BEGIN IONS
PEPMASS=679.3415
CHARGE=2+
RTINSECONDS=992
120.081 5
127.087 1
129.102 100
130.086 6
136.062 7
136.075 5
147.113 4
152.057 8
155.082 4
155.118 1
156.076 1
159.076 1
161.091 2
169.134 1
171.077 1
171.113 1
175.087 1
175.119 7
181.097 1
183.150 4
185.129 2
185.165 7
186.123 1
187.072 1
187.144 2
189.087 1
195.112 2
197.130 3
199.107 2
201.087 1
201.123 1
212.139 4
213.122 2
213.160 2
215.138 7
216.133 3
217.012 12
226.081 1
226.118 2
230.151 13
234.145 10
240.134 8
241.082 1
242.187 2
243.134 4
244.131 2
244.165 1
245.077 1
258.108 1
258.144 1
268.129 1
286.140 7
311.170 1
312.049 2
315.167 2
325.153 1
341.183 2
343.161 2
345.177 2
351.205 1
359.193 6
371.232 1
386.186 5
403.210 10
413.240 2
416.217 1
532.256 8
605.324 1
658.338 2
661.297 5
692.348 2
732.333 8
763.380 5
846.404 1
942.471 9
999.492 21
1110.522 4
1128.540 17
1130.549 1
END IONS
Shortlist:
  TKEGPIAEEPMR - very high, 99%
Formula: C57H96N16O20S; Calculated mass: 1356.6708 Da; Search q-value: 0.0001; Protein: Elongation factor 2 (AA0117_g10212, A0A177DKK1); Position in protein: 671-682; Precursor neutral mass: 1356.668 Da; Specificity: one end was not made by the enzyme; Residues whose order the peaks leave open: T1-K2, P5-I6, P10-M11
Annotation:
mz,ion
175.119,y1
212.139,b2-H2O
213.122,b2-NH3
230.151,b2
315.167,int KEG
341.183,b3-H2O
359.193,b3
386.186,y3-NH3
403.210,y3
416.217,b4
532.256,y4
661.297,y5
732.333,y6
942.471,y8
999.492,y9
1110.522,y10-H2O
1128.540,y10

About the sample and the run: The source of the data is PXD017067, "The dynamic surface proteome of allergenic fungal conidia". Sample details: organism: Alternaria alternata; material: resting conidia. Proteolysis: trypsin. The mass spectrometer used for acquisition was Q Exactive.